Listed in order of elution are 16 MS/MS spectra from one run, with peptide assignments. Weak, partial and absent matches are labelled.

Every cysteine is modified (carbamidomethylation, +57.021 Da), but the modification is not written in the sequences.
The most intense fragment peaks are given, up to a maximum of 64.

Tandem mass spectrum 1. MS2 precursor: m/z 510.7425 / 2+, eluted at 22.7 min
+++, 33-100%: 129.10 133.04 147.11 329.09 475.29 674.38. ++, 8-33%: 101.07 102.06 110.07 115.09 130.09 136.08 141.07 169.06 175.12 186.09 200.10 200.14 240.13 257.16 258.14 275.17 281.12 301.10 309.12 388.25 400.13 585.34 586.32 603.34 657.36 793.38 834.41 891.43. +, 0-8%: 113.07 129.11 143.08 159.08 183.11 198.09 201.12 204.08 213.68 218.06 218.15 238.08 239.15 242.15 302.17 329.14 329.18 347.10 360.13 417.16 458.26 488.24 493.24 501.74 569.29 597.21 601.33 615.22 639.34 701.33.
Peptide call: EGCAQSLQK (0.99)
Cleavages seen: 8 of 8
Fragment matches: 147.11 [y1], 275.17 [y2], 388.25 [y3], 475.29 [y4], 603.34 [y5], 674.38 [y6], 834.41 [y7], 891.43 [y8], 347.10 [b3], 129.10 [y1-H2O], 130.09 [y1-NH3], 257.16 [y2-H2O], 258.14 [y2-NH3], 458.26 [y4-NH3], 585.34 [y5-H2O], 586.32 [y5-NH3], 657.36 [y6-NH3], 329.18 [y6-NH3++], 169.06 [b2-H2O], 329.09 [b3-H2O], 400.13 [b4-H2O], 615.22 [b6-H2O], 102.06 [a1], 159.08 [a2], 183.11 [int. SL-H2O], 200.10 [int. AQ], 201.12 [int. SL], 218.06 [int. GC], 242.15 [int. LQ], 360.13 [int. CAQ], 417.16 [int. GCAQ], 101.07 [imm. Q], 133.04 [imm. C(cam)]

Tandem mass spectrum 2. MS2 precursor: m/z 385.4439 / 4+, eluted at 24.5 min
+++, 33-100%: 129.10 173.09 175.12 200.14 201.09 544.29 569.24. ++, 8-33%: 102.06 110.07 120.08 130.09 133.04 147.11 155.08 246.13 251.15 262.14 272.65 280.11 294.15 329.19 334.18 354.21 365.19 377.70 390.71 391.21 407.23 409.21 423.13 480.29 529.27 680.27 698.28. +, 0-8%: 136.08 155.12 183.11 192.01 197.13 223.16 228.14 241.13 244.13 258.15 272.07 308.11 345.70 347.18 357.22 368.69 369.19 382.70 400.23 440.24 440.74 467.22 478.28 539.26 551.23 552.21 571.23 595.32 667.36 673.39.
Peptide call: TRVEDTNQKYER (0.90)
Cleavages seen: 5 of 11
Fragment matches: 175.12 [y1], 467.22 [y3], 595.32 [y4], 258.15 [b2], 357.22 [b3], 241.13 [b2-NH3], 102.06 [imm. E], 136.08 [imm. Y]

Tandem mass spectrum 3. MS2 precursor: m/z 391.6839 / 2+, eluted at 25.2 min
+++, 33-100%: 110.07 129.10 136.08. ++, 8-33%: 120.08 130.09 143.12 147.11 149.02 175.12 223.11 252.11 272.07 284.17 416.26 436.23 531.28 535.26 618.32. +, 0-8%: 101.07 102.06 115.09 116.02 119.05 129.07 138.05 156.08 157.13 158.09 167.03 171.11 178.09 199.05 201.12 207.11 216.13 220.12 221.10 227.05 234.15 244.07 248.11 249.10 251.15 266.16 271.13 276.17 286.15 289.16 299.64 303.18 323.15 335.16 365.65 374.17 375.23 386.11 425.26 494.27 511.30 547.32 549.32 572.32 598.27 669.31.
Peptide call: [Gln->pyro-Glu]-QCGGIHK (0.98)
Cleavages seen: 4 of 6
Fragment matches: 147.11 [y1], 284.17 [y2], 511.30 [y5], 272.07 [b2], 386.11 [b4], 129.10 [y1-H2O], 130.09 [y1-NH3], 266.16 [y2-H2O], 494.27 [y5-NH3], 244.07 [a2], 101.07 [imm. Q], 110.07 [imm. H]

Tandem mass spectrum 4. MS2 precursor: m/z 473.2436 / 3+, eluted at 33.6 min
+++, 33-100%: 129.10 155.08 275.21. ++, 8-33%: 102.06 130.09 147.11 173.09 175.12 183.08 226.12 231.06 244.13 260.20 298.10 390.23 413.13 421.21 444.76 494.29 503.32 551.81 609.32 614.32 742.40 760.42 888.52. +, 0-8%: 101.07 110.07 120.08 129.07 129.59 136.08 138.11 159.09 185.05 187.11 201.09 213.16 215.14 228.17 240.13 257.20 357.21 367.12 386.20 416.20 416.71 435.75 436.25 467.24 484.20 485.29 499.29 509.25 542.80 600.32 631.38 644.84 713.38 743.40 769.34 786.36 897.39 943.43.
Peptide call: EADDVKEQIDKK (0.99)
Cleavages seen: 11 of 11
Fragment matches: 147.11 [y1], 275.21 [y2], 138.11 [y2++], 390.23 [y3], 503.32 [y4], 631.38 [y5], 760.42 [y6], 888.52 [y7], 444.76 [y7++], 494.29 [y8++], 551.81 [y9++], 609.32 [y10++], 644.84 [y11++], 201.09 [b2], 129.10 [y1-H2O], 130.09 [y1-NH3], 257.20 [y2-H2O], 129.59 [y2-NH3++], 187.11 [y3-NH3++], 742.40 [y6-H2O], 743.40 [y6-NH3], 435.75 [y7-H2O++], 436.25 [y7-NH3++], 485.29 [y8-H2O++], 542.80 [y9-H2O++], 600.32 [y10-H2O++], 183.08 [b2-H2O], 298.10 [b3-H2O], 413.13 [b4-H2O], 769.34 [b7-H2O], 897.39 [b8-H2O], 102.06 [a1], 173.09 [a2], 467.24 [precursor-H2O+++], 228.17 [int. VK], 231.06 [int. DD], 244.13 [int. DK], 357.21 [int. VKE], 386.20 [int. KEQ], 499.29 [int. KEQI], 101.07 [imm. Q]

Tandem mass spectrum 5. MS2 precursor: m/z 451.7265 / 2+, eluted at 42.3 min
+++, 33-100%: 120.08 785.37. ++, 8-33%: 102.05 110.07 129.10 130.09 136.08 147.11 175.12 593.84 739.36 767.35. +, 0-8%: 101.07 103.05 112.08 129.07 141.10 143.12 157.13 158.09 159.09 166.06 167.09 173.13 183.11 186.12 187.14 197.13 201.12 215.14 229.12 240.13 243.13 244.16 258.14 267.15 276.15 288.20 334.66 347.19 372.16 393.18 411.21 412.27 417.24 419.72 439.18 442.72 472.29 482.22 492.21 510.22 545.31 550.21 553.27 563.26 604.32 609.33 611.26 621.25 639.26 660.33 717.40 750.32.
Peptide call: EIPESAEK (0.90)
Cleavages seen: 5 of 7
Fragment matches: 147.11 [y1], 276.15 [y2], 347.19 [y3], 563.26 [y5], 660.33 [y6], 243.13 [b2], 129.10 [y1-H2O], 130.09 [y1-NH3], 258.14 [y2-H2O], 102.05 [a1], 215.14 [a2], 442.72 [precursor-H2O++]

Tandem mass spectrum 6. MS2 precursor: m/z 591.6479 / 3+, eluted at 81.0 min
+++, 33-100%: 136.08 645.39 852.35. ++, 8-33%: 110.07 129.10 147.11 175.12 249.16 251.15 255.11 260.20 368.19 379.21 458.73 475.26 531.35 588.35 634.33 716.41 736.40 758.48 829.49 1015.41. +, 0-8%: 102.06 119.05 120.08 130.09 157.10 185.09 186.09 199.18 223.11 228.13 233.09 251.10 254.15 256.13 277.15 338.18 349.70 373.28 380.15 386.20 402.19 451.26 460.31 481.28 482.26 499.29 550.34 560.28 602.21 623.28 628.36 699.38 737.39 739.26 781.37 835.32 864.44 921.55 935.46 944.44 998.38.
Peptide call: DAHKESYILQISNVR (0.90)
Cleavages seen: 5 of 14
Fragment matches: 175.12 [y1], 475.26 [y4], 588.35 [y5], 716.41 [y6], 829.49 [y7], 944.44 [b8], 699.38 [y6-NH3], 349.70 [y6-H2O++], 380.15 [int. ESY], 102.06 [imm. E], 110.07 [imm. H], 136.08 [imm. Y]
Likely co-fragmented peptide: LHQEDNDYINASLIK (3+, m/z 591.63): 147.11 [y1], 251.15 [b2], 260.20 [y2], 373.28 [y3], 379.21 [b3], 460.31 [y4], 531.35 [y5], 623.28 [b5], 645.39 [y6], 758.48 [y7], 852.35 [b7], 1015.41 [b8]

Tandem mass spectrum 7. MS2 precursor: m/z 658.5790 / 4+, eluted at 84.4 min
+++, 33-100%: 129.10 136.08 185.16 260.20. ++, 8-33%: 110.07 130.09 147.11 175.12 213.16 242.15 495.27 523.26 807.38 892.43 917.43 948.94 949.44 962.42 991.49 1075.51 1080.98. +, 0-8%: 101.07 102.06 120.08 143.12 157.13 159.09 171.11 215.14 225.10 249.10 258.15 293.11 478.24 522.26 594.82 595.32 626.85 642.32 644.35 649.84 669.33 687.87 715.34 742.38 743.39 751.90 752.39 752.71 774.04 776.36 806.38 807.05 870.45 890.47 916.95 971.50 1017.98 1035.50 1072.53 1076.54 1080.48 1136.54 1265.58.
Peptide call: LVSGIQHPGSAGVYETTQHFM[Oxidation]DIK (0.90)
Cleavages seen: 10 of 23
Fragment matches: 147.11 [y1], 260.20 [y2], 522.26 [y4], 669.33 [y5], 806.38 [y6], 1035.50 [y8], 1136.54 [y9], 1265.58 [y10], 948.94 [y17++], 807.05 [y22+++], 213.16 [b2], 129.10 [y1-H2O], 130.09 [y1-NH3], 742.38 [y6-CH4SO], 870.45 [y7-CH4SO], 971.50 [y8-CH4SO], 916.95 [y17-CH4SO++], 185.16 [a2], 143.12 [int. GI-CO], 171.11 [int. GI], 242.15 [int. IQ], 258.15 [int. SGI], 293.11 [int. YE], 101.07 [imm. Q], 102.06 [imm. E], 110.07 [imm. H], 120.08 [imm. F], 136.08 [imm. Y], 807.38 [y22+++ iso1], 949.44 [y17++ iso1]

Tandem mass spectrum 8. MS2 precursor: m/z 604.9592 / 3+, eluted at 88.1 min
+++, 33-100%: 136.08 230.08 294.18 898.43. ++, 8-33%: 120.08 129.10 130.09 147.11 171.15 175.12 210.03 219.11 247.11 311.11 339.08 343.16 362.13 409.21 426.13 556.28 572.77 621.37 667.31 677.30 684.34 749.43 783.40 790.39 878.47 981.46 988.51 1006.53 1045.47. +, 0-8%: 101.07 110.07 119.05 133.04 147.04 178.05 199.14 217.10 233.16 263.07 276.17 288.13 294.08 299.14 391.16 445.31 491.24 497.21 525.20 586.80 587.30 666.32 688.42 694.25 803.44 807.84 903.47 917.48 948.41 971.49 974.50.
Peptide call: VM[Oxidation]ASECIQEQSFVIR (0.99)
Cleavages seen: 7 of 14
Fragment matches: 175.12 [y1], 621.37 [y5], 749.43 [y6], 878.47 [y7], 1006.53 [y8], 247.11 [b2], 694.25 [b6], 988.51 [y8-H2O], 219.11 [a2], 101.07 [imm. Q], 120.08 [imm. F], 133.04 [imm. C(cam)]
Likely co-fragmented peptide: YM[Oxidation]DVQFDFK (2+, m/z 604.77): 147.11 [y1], 294.18 [y2], 311.11 [b2], 409.21 [y3], 426.13 [b3], 525.20 [b4], 556.28 [y4], 684.34 [y5], 783.40 [y6], 898.43 [y7], 1045.47 [y8]

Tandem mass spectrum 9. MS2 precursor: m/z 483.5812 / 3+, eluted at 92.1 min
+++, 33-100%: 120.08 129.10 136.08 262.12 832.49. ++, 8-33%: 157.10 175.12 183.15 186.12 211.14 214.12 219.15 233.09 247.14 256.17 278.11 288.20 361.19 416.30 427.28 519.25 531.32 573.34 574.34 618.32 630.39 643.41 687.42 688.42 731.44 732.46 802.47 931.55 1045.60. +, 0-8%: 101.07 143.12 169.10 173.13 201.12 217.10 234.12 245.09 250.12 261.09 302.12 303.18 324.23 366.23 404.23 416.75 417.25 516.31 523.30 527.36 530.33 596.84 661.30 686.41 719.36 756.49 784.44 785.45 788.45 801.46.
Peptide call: WQAFQAVVSEQR (0.90)
Cleavages seen: 5 of 11
Fragment matches: 175.12 [y1], 303.18 [y2], 519.25 [y4], 618.32 [y5], 661.30 [b5], 101.07 [imm. Q], 120.08 [imm. F]
Likely co-fragmented peptide: GVVFNVTTVDLKR (3+, m/z 483.28): 157.10 [b2], 256.17 [b3], 416.30 [y3], 531.32 [y4], 630.39 [y5], 731.44 [y6], 832.49 [y7], 931.55 [y8], 1045.60 [y9]

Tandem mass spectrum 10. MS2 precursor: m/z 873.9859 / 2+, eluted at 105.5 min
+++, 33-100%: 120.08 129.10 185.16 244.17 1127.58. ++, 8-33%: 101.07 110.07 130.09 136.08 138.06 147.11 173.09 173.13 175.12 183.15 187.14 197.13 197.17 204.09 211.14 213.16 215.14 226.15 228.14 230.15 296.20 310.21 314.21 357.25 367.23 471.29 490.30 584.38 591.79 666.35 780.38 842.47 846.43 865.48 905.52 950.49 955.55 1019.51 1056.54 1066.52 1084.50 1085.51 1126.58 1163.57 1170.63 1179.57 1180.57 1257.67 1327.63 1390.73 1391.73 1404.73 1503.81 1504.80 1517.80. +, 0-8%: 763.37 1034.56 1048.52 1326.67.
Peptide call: KTLFSSQIEELNLPK (0.99)
Cleavages seen: 12 of 14
Fragment matches: 147.11 [y1], 244.17 [y2], 357.25 [y3], 471.29 [y4], 584.38 [y5], 842.47 [y7], 955.55 [y8], 1170.63 [y10], 1257.67 [y11], 1404.73 [y12], 1517.80 [y13], 230.15 [b2], 490.30 [b4], 905.52 [b8], 1034.56 [b9], 1163.57 [b10], 1390.73 [b12], 1503.81 [b13], 129.10 [y1-H2O], 130.09 [y1-NH3], 226.15 [y2-H2O], 865.48 [precursor-NH3++], 101.07 [imm. Q], 120.08 [imm. F], 1391.73 [b12 iso1]

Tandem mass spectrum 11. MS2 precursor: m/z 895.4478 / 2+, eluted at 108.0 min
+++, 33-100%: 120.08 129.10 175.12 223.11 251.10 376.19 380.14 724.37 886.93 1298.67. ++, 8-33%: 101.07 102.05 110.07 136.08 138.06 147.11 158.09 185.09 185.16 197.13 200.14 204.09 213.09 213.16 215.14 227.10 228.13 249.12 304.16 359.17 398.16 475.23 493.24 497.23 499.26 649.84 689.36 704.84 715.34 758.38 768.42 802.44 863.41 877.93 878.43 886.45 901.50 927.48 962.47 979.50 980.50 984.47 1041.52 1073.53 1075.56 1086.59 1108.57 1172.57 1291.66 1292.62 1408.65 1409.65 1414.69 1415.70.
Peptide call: NIDRSEIVNMLEGSGR (0.99)
Cleavages seen: 10 of 15
Fragment matches: 175.12 [y1], 376.19 [y4], 863.41 [y8], 962.47 [y9], 1075.56 [y10], 724.37 [y13++], 228.13 [b2], 499.26 [b4], 715.34 [b6], 927.48 [b8], 1041.52 [b9], 1172.57 [b10], 1414.69 [b12], 158.09 [y1-NH3], 359.17 [y4-NH3], 200.14 [a2], 886.45 [precursor-H2O++], 886.93 [precursor-NH3++], 102.05 [imm. E], 1415.70 [b12 iso1]

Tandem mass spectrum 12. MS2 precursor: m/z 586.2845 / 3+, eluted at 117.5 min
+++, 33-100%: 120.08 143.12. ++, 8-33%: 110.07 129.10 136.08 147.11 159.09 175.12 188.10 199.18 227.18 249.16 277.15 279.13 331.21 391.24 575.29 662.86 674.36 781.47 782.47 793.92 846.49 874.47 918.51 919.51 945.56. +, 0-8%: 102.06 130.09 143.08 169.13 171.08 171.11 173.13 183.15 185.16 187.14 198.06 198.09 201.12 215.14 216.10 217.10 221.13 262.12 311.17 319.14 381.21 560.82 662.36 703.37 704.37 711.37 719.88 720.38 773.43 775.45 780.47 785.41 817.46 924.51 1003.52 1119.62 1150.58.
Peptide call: NTLMM[Oxidation]FETVVGHSFK (0.55); or NTLM[Oxidation]MFETVVGHSFK (0.45)
The fragments leave the site open.
Fragment matches (best match): 147.11 [y1], 381.21 [y3], 575.29 [y5], 674.36 [y6], 773.43 [y7], 874.47 [y8], 1003.52 [y9], 1150.58 [y10], 216.10 [b2], 129.10 [y1-H2O], 130.09 [y1-NH3], 277.15 [y2-NH3], 198.09 [b2-H2O], 311.17 [b3-H2O], 188.10 [a2], 102.06 [imm. E], 110.07 [imm. H], 120.08 [imm. F]

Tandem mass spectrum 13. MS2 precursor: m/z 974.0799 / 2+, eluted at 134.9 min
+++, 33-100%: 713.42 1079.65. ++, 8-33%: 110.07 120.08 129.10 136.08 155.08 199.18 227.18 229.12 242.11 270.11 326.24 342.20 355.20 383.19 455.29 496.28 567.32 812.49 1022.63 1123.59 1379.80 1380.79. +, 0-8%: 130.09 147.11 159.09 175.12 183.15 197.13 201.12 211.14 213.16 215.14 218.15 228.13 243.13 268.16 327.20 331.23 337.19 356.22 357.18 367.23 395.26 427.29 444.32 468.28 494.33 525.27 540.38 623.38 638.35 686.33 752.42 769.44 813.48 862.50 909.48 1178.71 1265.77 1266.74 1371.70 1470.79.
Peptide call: LLVELNSVGPLVPGDLIAK (0.99)
Cleavages seen: 13 of 18
Fragment matches: 147.11 [y1], 218.15 [y2], 331.23 [y3], 444.32 [y4], 713.42 [y7], 812.49 [y8], 1022.63 [y10], 1079.65 [y11], 1178.71 [y12], 1379.80 [y14], 227.18 [b2], 326.24 [b3], 455.29 [b4], 769.44 [b7], 129.10 [y1-H2O], 130.09 [y1-NH3], 201.12 [y2-NH3], 427.29 [y4-NH3], 752.42 [b7-NH3], 199.18 [a2], 155.08 [int. GP], 183.15 [int. PL-CO], 197.13 [int. VP], 211.14 [int. PL], 213.16 [int. LV], 215.14 [int. EL-CO], 228.13 [int. LN], 229.12 [int. VE], 243.13 [int. EL], 268.16 [int. GPL], 270.11 [int. PGD], 342.20 [int. LVE], 357.18 [int. ELN], 367.23 [int. VGPL], 383.19 [int. PGDL], 496.28 [int. PGDLI], 567.32 [int. PGDLIA], 1380.79 [y14 iso1]

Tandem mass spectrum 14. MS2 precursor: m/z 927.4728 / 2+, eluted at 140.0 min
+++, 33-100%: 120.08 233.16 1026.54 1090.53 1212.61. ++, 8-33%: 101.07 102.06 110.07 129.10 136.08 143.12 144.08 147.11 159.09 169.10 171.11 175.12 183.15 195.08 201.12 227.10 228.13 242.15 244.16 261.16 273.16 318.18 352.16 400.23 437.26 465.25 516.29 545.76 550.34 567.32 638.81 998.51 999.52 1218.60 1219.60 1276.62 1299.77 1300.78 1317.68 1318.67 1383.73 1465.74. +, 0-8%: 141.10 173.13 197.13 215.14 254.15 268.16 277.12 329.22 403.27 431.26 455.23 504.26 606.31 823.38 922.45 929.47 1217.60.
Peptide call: FLFGIWPAVM[Oxidation]FEPQR (0.98)
Cleavages seen: 8 of 14
Fragment matches: 175.12 [y1], 400.23 [y3], 823.38 [y6], 922.45 [y7], 1090.53 [y9], 1276.62 [y10], 638.81 [y10++], 261.16 [b2], 465.25 [b4], 1026.54 [y9-CH4SO], 1212.61 [y10-CH4SO], 233.16 [a2], 437.26 [a4], 268.16 [int. PAV], 318.18 [int. LFG], 431.26 [int. LFGI], 504.26 [int. FGIW], 101.07 [imm. Q], 102.06 [imm. E], 120.08 [imm. F], 159.09 [imm. W]

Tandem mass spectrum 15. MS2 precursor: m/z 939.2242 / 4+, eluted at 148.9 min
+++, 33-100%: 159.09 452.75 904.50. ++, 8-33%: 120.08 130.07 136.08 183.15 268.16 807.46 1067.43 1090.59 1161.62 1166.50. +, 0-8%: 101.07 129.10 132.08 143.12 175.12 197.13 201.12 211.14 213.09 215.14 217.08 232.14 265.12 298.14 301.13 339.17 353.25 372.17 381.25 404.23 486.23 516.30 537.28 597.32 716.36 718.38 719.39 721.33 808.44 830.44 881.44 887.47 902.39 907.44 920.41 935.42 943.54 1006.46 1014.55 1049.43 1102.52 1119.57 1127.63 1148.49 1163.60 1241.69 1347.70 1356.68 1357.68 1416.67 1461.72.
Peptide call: ELGGFTEDAM[Oxidation]VPLGLYTGQLALNWAWPPIFFGAR (0.90)
Cleavages seen: 11 of 33
Fragment matches: 175.12 [y1], 597.32 [y5], 807.46 [y7], 404.23 [y7++], 904.50 [y8], 452.75 [y8++], 1090.59 [y9], 1161.62 [y10], 1347.70 [y11], 1461.72 [y12], 920.41 [b9], 1067.43 [b10], 1166.50 [b11], 887.47 [y8-NH3], 537.28 [y9-NH3++], 339.17 [b4-H2O], 486.23 [b5-H2O], 902.39 [b9-H2O], 1049.43 [b10-H2O], 1148.49 [b11-H2O], 215.14 [a2], 183.15 [int. PL-CO], 197.13 [int. VP], 211.14 [int. PL], 265.12 [int. YT], 268.16 [int. PLG], 301.13 [int. NW], 372.17 [int. NWA], 381.25 [int. PLGL], 101.07 [imm. Q], 120.08 [imm. F], 136.08 [imm. Y], 159.09 [imm. W]

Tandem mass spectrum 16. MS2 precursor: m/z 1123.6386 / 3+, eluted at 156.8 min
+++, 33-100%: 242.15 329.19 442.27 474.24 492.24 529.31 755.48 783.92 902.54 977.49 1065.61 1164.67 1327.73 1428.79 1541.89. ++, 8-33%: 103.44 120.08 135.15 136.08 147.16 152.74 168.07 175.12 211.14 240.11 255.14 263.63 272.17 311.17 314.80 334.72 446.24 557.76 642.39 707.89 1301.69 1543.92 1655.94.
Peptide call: IQSYPLMGSPLLITSILLTYVYFILSLGPR (0.99)
Cleavages seen: 14 of 29
Fragment matches: 175.12 [y1], 272.17 [y2], 329.19 [y3], 442.27 [y4], 529.31 [y5], 642.39 [y6], 755.48 [y7], 902.54 [y8], 1065.61 [y9], 1164.67 [y10], 1327.73 [y11], 1428.79 [y12], 242.15 [b2], 492.24 [b4], 255.14 [y2-NH3], 311.17 [b3-H2O], 474.24 [b4-H2O], 211.14 [int. PL], 120.08 [imm. F], 136.08 [imm. Y]

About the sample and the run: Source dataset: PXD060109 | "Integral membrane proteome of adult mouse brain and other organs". The sample was prepared from Mus musculus. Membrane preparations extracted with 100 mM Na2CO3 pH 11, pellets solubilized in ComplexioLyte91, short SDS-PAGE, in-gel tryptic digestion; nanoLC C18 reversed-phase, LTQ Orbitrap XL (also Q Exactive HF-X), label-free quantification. Sample details: genotype: wild type; material: lung; extract: integral membrane fraction (carbonate-extracted); time: adult. Enzyme used for proteolysis: trypsin.